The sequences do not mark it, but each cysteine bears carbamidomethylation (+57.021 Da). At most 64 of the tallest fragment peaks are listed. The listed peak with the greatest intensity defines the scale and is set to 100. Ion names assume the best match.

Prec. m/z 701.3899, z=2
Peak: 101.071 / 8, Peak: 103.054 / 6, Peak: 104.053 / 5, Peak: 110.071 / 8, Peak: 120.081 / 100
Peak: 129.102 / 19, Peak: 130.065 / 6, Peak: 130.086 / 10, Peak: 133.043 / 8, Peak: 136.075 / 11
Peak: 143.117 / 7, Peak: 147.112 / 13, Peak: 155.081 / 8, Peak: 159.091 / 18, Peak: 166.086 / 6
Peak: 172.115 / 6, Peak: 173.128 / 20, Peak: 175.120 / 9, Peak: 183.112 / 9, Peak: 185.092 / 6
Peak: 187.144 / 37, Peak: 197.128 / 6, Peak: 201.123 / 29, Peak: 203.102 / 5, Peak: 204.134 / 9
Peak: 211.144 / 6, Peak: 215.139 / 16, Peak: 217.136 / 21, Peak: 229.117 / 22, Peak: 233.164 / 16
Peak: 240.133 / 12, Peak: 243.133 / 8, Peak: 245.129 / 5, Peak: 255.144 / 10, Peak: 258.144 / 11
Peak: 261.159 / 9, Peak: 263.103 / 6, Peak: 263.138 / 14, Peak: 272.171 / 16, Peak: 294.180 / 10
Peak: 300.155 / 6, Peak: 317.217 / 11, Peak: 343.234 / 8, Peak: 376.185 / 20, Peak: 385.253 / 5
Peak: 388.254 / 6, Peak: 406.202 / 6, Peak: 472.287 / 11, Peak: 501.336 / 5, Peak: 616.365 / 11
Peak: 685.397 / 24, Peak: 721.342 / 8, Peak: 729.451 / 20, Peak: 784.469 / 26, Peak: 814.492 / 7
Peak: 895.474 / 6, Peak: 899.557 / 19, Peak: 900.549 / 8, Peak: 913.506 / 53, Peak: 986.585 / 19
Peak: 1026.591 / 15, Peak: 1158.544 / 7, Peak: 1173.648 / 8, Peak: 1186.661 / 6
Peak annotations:
175.120	y1
272.171	y2
385.253	y3
472.287	y4
685.397	y6
784.469	y7
913.506	y8
1026.591	y9
229.117	b2
376.185	b3
255.144	y2-NH3
201.123	a2
211.144	internal LP
215.139	internal IE-CO
233.164	internal FI-CO
243.133	internal IE
261.159	internal FI
263.103	internal DF
120.081	F immonium
Assignment: LDFIEVNVSLPR (confidence 0.99)
Elemental formula: C64H104N16O19 | Calculated monoisotopic mass: 1400.7664 Da | Error: -0.8 ppm | From protein: Leukocyte elastase inhibitor (SERPINB1, P30740) | Position in protein: 264-275 | Cleavage: one end was not made by the enzyme

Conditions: Organism: Homo sapiens. Saliva from people presenting with symptoms suggestive of tuberculosis was profiled by label-free shotgun proteomics to find candidate diagnostic protein biomarkers. Eleven confirmed TB cases were age-matched with eleven patients with other respiratory diseases, and pooled TB and non-TB samples were also run. Experimental condition: material: saliva. Digest: trypsin. Fragment spectra were generated by HCD and measured on Q Exactive.